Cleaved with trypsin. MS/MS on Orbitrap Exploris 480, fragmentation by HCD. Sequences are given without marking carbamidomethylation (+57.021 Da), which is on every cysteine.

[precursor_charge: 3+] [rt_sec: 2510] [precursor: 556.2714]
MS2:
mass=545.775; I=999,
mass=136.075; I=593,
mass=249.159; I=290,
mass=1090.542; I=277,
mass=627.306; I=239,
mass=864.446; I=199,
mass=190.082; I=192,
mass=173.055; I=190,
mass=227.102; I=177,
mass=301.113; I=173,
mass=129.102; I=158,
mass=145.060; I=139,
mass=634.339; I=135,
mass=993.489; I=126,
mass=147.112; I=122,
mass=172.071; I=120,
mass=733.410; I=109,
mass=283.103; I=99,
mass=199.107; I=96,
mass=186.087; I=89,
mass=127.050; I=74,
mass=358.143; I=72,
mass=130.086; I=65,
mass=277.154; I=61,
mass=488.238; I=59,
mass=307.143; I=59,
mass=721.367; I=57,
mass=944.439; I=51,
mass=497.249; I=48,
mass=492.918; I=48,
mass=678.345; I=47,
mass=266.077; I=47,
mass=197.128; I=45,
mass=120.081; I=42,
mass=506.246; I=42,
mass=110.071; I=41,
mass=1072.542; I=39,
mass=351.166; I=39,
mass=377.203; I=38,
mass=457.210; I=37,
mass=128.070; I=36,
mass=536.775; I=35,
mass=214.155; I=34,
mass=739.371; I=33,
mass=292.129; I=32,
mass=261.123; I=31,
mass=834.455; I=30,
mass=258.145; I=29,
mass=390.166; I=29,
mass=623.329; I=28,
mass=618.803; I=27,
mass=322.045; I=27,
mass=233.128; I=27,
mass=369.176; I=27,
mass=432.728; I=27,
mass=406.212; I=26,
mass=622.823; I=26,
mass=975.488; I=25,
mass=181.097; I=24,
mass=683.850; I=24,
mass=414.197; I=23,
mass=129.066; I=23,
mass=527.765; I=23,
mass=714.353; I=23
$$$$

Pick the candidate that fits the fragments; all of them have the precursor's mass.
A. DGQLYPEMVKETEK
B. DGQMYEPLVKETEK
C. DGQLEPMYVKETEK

A = DGQLYPEMVKETEK.

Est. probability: 99%
Labelled peaks:
147.112 y_1
377.203 y_3
506.246 y_4
634.339 y_5
733.410 y_6
864.446 y_7
432.728 y_7²⁺
993.489 y_8
497.249 y_8²⁺
1090.542 y_9
545.775 y_9²⁺
627.306 y_10²⁺
683.850 y_11²⁺
173.055 b_2
301.113 b_3
414.197 b_4
129.102 y_1-H2O
130.086 y_1-NH3
258.145 y_2-H2O
488.238 y_4-H2O
975.488 y_8-H2O
536.775 y_9-H2O²⁺
739.371 y_12-NH3²⁺
283.103 b_3-H2O
145.060 a_2
186.087 int GQ
199.107 int PE-CO
227.102 int PE
233.128 int YP-CO
249.159 int LY-CO
261.123 int YP
277.154 int LY
358.143 int PEM
390.166 int YPE
457.210 int PEMV
136.075 immonium Y